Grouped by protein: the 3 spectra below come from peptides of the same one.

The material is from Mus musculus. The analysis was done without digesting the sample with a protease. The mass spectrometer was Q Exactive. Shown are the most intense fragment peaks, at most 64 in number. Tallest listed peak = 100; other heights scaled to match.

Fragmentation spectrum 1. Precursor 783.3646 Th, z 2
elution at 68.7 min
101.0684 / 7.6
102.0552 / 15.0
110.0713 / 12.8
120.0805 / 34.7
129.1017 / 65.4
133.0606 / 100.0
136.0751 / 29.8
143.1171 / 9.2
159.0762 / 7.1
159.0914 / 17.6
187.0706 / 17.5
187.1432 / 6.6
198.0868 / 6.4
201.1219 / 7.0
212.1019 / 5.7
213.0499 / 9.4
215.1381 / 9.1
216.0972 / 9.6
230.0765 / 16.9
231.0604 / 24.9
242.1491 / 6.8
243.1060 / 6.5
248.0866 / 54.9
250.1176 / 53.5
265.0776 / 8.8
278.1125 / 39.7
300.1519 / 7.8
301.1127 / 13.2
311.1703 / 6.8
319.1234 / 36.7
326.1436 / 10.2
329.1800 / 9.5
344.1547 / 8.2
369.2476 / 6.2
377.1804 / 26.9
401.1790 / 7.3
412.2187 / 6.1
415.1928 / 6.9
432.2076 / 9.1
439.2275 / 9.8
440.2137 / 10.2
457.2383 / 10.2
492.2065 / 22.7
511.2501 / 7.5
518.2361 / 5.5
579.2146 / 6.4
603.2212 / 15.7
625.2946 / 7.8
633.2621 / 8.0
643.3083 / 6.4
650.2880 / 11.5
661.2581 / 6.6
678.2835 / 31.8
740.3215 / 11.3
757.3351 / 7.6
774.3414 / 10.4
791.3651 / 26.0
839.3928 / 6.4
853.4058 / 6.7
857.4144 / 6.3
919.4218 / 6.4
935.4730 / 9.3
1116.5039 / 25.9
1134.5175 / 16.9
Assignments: y(1) +N 133.0606, y(2) +D 248.0866, y(3) +A 319.1234, y(4) +I 432.2076, b(2) +NY 278.1125, b(3) +V 377.1804, b(4) +D 492.2065, b(5) +W 678.2835, b(6) +I 791.3651, b(7) +Q 919.4218, b(9) +NT 1134.5175, y(2)-H2O 230.0765, y(2)-NH3 231.0604, y(3)-H2O 301.1127, b(5)-NH3 661.2581, b(6)-NH3 774.3414, b(9)-H2O 1116.5039, a(2) 250.1176, a(5) 650.2880, AD-CO internal 159.0762, AD internal 187.0706, TI-CO internal 187.1432, NT-H2O internal 198.0868, TI internal 215.1381, NT internal 216.0972, IQ internal 242.1491, QN internal 243.1060, IAD internal 300.1519, NTI-H2O internal 311.1703, QNT-H2O internal 326.1436, NTI internal 329.1800, QNT internal 344.1547, VDW internal 401.1790, DWI internal 415.1928, IQNT internal 457.2383, Y immonium 136.0751, W immonium 159.0914
Suggested sequence: NYVDWIQNTIADN (99%)

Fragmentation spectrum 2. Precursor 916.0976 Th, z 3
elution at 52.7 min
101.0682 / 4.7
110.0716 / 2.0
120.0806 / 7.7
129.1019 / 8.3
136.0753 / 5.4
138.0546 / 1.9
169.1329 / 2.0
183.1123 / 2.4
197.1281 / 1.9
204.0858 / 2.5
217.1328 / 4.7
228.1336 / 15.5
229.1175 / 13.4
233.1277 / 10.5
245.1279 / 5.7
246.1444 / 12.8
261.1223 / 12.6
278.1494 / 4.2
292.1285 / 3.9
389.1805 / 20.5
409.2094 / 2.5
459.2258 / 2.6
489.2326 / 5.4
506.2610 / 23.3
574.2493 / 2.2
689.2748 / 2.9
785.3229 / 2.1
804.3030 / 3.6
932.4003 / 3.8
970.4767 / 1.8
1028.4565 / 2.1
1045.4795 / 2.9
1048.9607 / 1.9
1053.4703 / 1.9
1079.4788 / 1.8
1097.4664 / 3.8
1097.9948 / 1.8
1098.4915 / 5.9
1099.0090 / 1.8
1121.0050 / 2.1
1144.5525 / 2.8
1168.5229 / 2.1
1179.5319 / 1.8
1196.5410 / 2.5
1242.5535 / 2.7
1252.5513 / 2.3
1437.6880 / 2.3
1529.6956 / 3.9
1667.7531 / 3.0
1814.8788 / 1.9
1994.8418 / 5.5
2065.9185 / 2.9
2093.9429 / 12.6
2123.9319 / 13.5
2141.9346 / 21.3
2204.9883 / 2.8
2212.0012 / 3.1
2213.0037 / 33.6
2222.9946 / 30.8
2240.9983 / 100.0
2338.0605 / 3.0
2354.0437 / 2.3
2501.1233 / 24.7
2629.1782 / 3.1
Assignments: y(2) +QV 246.1444, y(3) +Y 409.2094, y(4) +P 506.2610, y(16) 1814.8788, b(2) +FP 245.1279, b(4) +VD 459.2258, b(5) +D 574.2493, b(6) +D 689.2748, b(7) +D 804.3030, b(8) +K 932.4003, b(9) +I 1045.4795, b(10) +V 1144.5525, b(19) 2141.9346, b(20) +V 2240.9983, b(20)²⁺ 1121.0050, b(21) +P 2338.0605, b(22) +Y 2501.1233, b(23) +Q 2629.1782, y(2)-H2O 228.1336, y(2)-NH3 229.1175, y(4)-NH3 489.2326, b(9)-NH3 1028.4565, b(19)-H2O 2123.9319, b(20)-H2O 2222.9946, b(22)-NH3²⁺ 1242.5535, a(2) 217.1328, a(20) 2213.0037, PV-CO internal 169.1329, PV internal 197.1281, PY-CO internal 233.1277, PY internal 261.1223, YQ internal 292.1285, PYQ internal 389.1805, F immonium 120.0806, Y immonium 136.0753
Suggested sequence: FPVDDDDKIVGGYTC(cam)RESSVPYQV (99%)

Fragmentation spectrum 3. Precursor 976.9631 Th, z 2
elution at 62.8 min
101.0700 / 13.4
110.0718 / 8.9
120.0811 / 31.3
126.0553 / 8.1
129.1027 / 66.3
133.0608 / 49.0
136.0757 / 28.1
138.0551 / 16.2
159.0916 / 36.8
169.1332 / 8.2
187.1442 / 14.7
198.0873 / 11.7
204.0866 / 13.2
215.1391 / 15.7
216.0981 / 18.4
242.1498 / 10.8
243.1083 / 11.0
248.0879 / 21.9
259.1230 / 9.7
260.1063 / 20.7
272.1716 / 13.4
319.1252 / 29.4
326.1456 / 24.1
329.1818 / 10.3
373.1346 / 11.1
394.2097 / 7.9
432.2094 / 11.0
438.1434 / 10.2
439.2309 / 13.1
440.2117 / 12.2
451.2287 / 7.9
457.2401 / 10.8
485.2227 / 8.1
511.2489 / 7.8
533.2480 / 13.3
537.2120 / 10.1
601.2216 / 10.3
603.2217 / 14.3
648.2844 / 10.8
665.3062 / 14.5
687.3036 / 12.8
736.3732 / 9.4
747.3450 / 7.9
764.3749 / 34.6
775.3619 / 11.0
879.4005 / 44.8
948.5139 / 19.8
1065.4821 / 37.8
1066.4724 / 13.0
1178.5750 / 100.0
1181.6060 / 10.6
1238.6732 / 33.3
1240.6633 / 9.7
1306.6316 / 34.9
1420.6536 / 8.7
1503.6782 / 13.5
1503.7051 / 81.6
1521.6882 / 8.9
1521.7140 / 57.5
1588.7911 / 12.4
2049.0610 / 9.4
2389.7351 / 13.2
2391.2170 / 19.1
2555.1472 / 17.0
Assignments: y(1) +N 133.0608, y(2) +D 248.0879, y(3) +A 319.1252, y(4) +I 432.2094, y(7) +QNT 775.3619, b(5) 665.3062, b(6) +V 764.3749, b(7) +D 879.4005, b(8) +W 1065.4821, b(9) +I 1178.5750, b(10) +Q 1306.6316, b(11) +N 1420.6536, b(12) +T 1521.7140, b(4)-NH3 485.2227, b(5)-NH3 648.2844, b(6)-NH3 747.3450, b(12)-H2O 1503.7051, TI-CO internal 187.1442, NT-H2O internal 198.0873, TI internal 215.1391, NT internal 216.0981, IQ internal 242.1498, QN internal 243.1083, VC(cam) internal 260.1063, NTI internal 329.1818, C(cam)NY internal 438.1434, IQNT internal 457.2401, VC(cam)NY internal 537.2120, Q immonium 101.0700, Y immonium 136.0757, W immonium 159.0916
Suggested sequence: KVC(cam)NYVDWIQNTIADN (99%)

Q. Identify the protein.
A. Anionic trypsin-2 (Prss2, P07146).

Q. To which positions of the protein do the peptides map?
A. FPVDDDDKIVGGYTCRESSVPYQV (16-39), KVCNYVDWIQNTIADN (231-246), NYVDWIQNTIADN (234-246).

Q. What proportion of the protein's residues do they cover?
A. 40 of 246 amino acid residues (16%).